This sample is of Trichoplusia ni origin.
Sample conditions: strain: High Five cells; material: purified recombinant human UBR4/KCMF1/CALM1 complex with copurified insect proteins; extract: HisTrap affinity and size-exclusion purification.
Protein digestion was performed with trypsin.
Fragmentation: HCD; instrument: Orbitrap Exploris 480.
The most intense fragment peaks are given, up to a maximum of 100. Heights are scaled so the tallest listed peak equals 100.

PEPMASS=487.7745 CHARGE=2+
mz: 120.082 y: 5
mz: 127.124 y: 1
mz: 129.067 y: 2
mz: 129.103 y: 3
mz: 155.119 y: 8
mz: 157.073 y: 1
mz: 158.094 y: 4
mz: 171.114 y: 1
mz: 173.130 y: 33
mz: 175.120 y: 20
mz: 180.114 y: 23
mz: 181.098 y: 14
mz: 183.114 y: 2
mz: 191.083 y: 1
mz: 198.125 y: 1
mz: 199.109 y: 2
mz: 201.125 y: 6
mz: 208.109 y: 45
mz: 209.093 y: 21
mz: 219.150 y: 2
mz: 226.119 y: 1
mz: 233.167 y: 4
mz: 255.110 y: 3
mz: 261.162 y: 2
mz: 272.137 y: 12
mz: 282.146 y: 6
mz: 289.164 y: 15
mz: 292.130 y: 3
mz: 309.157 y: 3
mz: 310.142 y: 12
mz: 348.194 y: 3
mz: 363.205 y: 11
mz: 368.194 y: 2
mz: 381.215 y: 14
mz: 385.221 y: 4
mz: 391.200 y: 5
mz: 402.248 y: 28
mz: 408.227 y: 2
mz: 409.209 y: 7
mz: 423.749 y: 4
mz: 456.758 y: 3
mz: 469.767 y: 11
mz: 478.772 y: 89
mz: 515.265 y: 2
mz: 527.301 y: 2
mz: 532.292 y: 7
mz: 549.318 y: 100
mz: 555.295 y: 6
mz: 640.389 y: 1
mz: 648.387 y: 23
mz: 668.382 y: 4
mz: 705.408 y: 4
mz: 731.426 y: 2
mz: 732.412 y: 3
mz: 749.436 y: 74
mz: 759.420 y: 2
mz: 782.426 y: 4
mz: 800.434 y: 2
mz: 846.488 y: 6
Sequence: QPTVFLNR (99%)
Mods: none
Monoisotopic mass: 973.5345 Da
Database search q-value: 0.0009
Protein: Small ribosomal subunit protein uS17 (LOC113499276, A0A7E5W4F0)
Observed mass: 973.534 Da
Peak assignments: imm(F) 120.082, y1-NH3 158.094, PT-CO internal 171.114, TV-CO internal 173.130, y1 175.120, PT-H2O internal 181.098, TV-H2O internal 183.114, a2 198.125, PT internal 199.109, TV internal 201.125, b2-H2O 208.109, b2-NH3 209.093, b2 226.119, FL-CO internal 233.167, FL internal 261.162, y2-NH3 272.137, y2 289.164, b3-H2O 309.157, b3-NH3 310.142, TVF internal 348.194, y3-NH3 385.221, y3 402.248, b4-H2O 408.227, b4-NH3 409.209, y7^2 423.749, prec-H2O^2 478.772, y4-NH3 532.292, y4 549.318, b5-H2O 555.295, y5 648.387, b6-H2O 668.382, y6-H2O 731.426, y6-NH3 732.412, y6 749.436, b7-H2O 782.426, b7 800.434, y7 846.488